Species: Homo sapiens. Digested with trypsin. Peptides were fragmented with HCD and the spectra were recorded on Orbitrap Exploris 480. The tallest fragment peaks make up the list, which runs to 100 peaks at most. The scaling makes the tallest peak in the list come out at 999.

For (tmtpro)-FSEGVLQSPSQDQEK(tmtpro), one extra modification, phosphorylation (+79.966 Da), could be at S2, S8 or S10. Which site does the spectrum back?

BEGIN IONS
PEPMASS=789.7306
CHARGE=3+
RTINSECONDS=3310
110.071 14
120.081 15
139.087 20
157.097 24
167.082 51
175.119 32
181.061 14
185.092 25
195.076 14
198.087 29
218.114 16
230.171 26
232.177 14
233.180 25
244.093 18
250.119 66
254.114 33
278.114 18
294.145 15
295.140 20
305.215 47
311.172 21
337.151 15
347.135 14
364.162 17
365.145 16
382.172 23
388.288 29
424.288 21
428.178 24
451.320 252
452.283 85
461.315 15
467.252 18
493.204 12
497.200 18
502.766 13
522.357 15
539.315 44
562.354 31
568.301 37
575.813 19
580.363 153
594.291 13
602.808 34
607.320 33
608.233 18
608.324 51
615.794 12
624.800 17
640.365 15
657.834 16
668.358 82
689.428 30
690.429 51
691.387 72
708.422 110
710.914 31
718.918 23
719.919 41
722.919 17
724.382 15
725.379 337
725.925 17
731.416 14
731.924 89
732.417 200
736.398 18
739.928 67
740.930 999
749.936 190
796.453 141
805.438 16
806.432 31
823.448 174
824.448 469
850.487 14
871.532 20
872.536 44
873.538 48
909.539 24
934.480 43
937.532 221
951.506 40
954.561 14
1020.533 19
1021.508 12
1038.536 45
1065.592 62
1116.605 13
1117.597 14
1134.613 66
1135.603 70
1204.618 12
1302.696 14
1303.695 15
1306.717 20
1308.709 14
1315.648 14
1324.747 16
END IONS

Supporting ion data: y7²⁺ at 568.301 and y6 at 1038.536. Fit: S8, not S10. The modification must be on S8, not on S2, to fit b4 at 725.379, b5 at 824.448 and b6 at 937.532. Site: S8. Peptide: (tmtpro)-FSEGVLQS(ph)PSQDQEK(tmtpro).

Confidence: 99%
Peak annotations: 120.081 (imm(F)), 157.097 (internal GV), 167.082 (internal PS-H2O), 185.092 (internal PS), 244.093 (internal QD), 305.215 (intact tag), 424.288 (a1), 428.178 (internal PSQD), 451.320 (y1), 452.283 (b1), 467.252 (y5-H2O²⁺), 539.315 (b2), 562.354 (y2-H2O), 568.301 (y7²⁺), 580.363 (y2), 602.808 (y8-H3PO4²⁺), 640.365 (a3), 668.358 (b3), 708.422 (y3), 725.379 (b4), 796.453 (a5), 805.438 (y4-H2O), 806.432 (b5-H2O), 823.448 (y4), 824.448 (b5), 909.539 (a6), 934.480 (y5-NH3), 937.532 (b6), 951.506 (y5), 1020.533 (y6-H2O), 1021.508 (y6-NH3), 1038.536 (y6), 1065.592 (b7), 1134.613 (b8-H3PO4), 1204.618 (y8-H3PO4)